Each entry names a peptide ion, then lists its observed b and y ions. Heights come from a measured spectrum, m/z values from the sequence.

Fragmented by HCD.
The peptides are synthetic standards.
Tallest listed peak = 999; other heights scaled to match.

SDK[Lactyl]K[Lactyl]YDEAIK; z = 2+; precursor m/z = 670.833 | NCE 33
147.113 362 y1
260.197 170 y2
331.234 148 y3
403.182 347 b3
460.277 163 y4
569.803 142 y8++
575.304 150 y5
738.367 635 y6
766.362 999 b5
938.483 387 y7
1138.599 112 y8

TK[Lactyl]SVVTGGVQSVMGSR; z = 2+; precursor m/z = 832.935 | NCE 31
175.119 999 y1
262.151 60 y2
302.171 690 b2
389.203 380 b3
450.213 96 y4
488.271 79 b4
489.245 109 y10++
515.282 31 b10++
587.340 197 b5
636.313 94 y6
688.388 5 b6
764.372 109 y7
863.440 19 y8
901.499 29 b9
920.462 67 y9
977.483 276 y10
1078.531 588 y11
1177.599 348 y12
1276.668 89 y13
1346.698 16 b13
1363.700 313 y14
1403.720 7 b14

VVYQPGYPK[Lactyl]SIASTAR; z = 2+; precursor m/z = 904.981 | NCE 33
175.119 55 y1
199.144 174 b2
362.207 72 b3
434.236 23 y4
490.266 18 b4
501.783 124 y9++
505.273 38 y5
583.314 33 y10++
618.357 32 y6
644.340 12 b6
660.351 154 y12++
705.389 52 y7
807.404 26 b7
905.505 153 y8
1002.558 488 y9
1165.621 50 y10
1222.643 108 y11
1319.695 999 y12
1447.754 32 y13
1610.817 29 y14

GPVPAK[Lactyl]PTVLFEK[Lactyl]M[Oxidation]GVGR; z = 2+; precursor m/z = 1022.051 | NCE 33
155.081 354 b2
175.119 250 y1
232.140 68 y2
254.150 118 b3
351.203 76 b4
422.240 119 b5
622.356 263 b6
735.382 81 y6
811.435 139 y13++
864.424 82 y7
895.479 131 y15++
1011.493 218 y8
1124.577 206 y9
1223.645 81 y10
1324.693 99 y11
1421.746 999 y12
1789.952 115 y15

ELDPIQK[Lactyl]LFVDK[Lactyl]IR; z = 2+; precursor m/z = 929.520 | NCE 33
175.119 350 y1
243.134 59 b2
288.203 159 y2
358.161 67 b3
455.214 21 b4
488.319 403 y3
568.298 30 b5
581.845 21 y8++
603.346 369 y4
696.356 60 b6
702.414 346 y5
702.417 346 y10++
750.943 93 y11++
849.483 999 y6
896.472 58 b7
962.567 993 y7
1009.556 23 b8
1162.683 845 y8
1290.742 699 y9
1403.826 132 y10
1500.878 274 y11
1615.905 43 y12

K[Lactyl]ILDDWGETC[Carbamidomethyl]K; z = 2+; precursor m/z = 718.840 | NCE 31
147.113 424 y1
314.207 999 b2
329.176 88 b5++
390.671 16 y6++
408.191 114 y3
427.292 190 b3
542.318 72 b4
594.255 161 y5
843.425 39 b6
900.446 99 b7
1010.388 35 y8
1290.567 22 b10

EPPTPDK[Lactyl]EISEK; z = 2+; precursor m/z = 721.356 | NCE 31
147.113 507 y1
227.103 389 b2
276.155 153 y2
324.155 8 b3
363.187 408 y3
403.219 49 y6++
419.203 42 b7++
476.271 999 y4
509.259 715 y8++
522.256 43 b5
540.266 23 b9++
559.782 69 y9++
608.309 356 y10++
656.835 196 y11++
805.430 130 y6
920.457 107 y7
966.441 33 b8
1017.510 873 y8
1118.558 100 y9
1215.610 435 y10

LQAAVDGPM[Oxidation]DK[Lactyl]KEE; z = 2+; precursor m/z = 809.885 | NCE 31
148.060 10 y1
242.150 999 b2
313.187 370 b3
384.224 265 b4
405.198 151 y3
482.718 11 y7++
483.293 67 b5
511.229 51 y8++
568.742 23 y9++
598.320 35 b6
605.314 126 y4
618.277 90 y10++
653.795 21 y11++
655.341 18 b7
720.341 64 y5
867.376 4 y6
964.429 39 y7
1014.456 11 b10
1021.451 263 y8
1136.478 183 y9
1235.546 79 y10
1306.583 77 y11
1377.620 133 y12

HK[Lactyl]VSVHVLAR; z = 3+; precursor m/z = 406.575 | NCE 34
175.119 972 y1
246.156 326 y2
262.645 37 b4++
298.187 338 y5++
312.179 73 b5++
338.182 559 b2
347.722 31 y6++
359.240 599 y3
380.709 129 b6++
391.238 73 y7++
437.251 189 b3
440.772 33 y8++
458.309 999 y4
524.283 206 b4
595.367 401 y5
623.351 267 b5
694.436 65 y6
781.468 237 y7
880.536 35 y8

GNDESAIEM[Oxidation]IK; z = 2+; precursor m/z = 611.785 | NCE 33
147.113 363 y1
172.072 503 b2
260.197 164 y2
287.099 539 b3
407.232 296 y3
416.141 51 b4
536.275 530 y4
649.359 593 y5
720.396 523 y6
807.428 999 y7
936.471 284 y8
1051.498 329 y9

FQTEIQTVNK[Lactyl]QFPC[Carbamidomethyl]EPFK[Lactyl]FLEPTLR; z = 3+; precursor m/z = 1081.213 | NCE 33
175.119 339 y1
276.134 361 b2
288.203 86 y2
377.182 84 b3
486.303 978 y4
506.225 158 b4
615.346 331 y5
660.372 138 y10++
728.430 279 y6
747.367 57 b6
875.499 493 y7
1075.615 173 y8
1222.683 127 y9
1261.642 82 b10
1319.736 999 y10
1448.778 183 y11